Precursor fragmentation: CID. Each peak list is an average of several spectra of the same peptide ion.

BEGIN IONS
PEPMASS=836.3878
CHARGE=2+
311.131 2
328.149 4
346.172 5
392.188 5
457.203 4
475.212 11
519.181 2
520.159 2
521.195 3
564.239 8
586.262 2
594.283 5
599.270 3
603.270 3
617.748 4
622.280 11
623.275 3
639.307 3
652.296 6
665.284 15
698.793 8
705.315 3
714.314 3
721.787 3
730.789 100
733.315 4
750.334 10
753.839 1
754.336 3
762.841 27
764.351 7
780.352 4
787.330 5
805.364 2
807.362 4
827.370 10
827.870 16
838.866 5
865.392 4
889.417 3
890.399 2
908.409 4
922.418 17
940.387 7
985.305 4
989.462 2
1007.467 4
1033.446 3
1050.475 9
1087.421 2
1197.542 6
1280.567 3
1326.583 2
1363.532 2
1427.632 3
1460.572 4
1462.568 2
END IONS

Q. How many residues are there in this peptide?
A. The peptide has 15 residues.

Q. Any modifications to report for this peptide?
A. No, none to report.

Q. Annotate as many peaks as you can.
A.
392.188	y3
564.239	y5
665.284	y6
764.351	y7
865.392	y8
922.418	y9
1050.475	y10
1197.542	y11
599.270	y11++
1326.583	y12
1427.632	y13
714.314	y13++
762.841	y14++
346.172	b3
475.212	b4
622.280	b5
750.334	b6
807.362	b7
908.409	b8
1007.467	b9
1280.567	b12
1033.446	y10-NH3
705.315	y13-H2O++
753.839	y14-H2O++
754.336	y14-NH3++
457.203	b4-H2O
733.315	b6-NH3
890.399	b8-H2O
989.462	b9-H2O
594.283	a5
827.370	precursor-H2O++
827.870	precursor-NH3++
328.149	int(PTE)
603.270	int(PTEFQ)
623.275	b5 isotope

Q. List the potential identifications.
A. FPTEFQGTVTGDMNK (confidence 99%)

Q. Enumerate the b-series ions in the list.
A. b3, b4, b5, b6, b7, b8, b9 and b12.